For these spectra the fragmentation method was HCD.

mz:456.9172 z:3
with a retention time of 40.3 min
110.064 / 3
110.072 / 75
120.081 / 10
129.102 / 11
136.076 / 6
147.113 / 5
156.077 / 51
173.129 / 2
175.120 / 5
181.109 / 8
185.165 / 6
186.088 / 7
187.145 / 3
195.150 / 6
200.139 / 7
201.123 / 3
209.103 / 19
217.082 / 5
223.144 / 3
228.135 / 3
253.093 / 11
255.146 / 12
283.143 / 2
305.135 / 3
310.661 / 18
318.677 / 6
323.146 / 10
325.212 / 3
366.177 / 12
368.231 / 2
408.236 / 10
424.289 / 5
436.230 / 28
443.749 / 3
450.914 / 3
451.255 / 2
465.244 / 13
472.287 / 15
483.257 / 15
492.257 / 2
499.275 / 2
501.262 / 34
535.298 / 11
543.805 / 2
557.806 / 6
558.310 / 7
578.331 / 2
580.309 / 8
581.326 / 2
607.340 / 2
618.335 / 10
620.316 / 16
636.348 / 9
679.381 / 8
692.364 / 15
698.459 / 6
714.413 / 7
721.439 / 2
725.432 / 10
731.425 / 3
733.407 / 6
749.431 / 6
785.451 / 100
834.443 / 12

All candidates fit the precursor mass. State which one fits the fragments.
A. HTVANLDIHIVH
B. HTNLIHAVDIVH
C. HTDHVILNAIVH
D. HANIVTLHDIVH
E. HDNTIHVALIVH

Candidate D.

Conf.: 99%
Identified fragments:
imm. H 110.072
y1+ 156.077
internal VT-CO 173.129
a2+ 181.109
internal AN 186.088
internal NI-CO 200.139
internal VT 201.123
b2+ 209.103
internal NI 228.135
internal HD 253.093
y2+ 255.146
b3-H2O+ 305.135
y5++ 310.661
b6++ 318.677
b3+ 323.146
internal LHD 366.177
y3+ 368.231
a4+ 408.236
b4+ 436.230
b8++ 443.749
p-H2O+++ 450.914
y4-H2O+ 465.244
y4+ 483.257
b9-H2O++ 492.257
b9++ 501.262
b5+ 535.298
b10++ 557.806
b10++ isotope 558.310
b11++ 607.340
b6-H2O+ 618.335
y5+ 620.316
b6+ 636.348
a7+ 721.439
b7-H2O+ 731.425
y6+ 733.407
b7+ 749.431
y7+ 834.443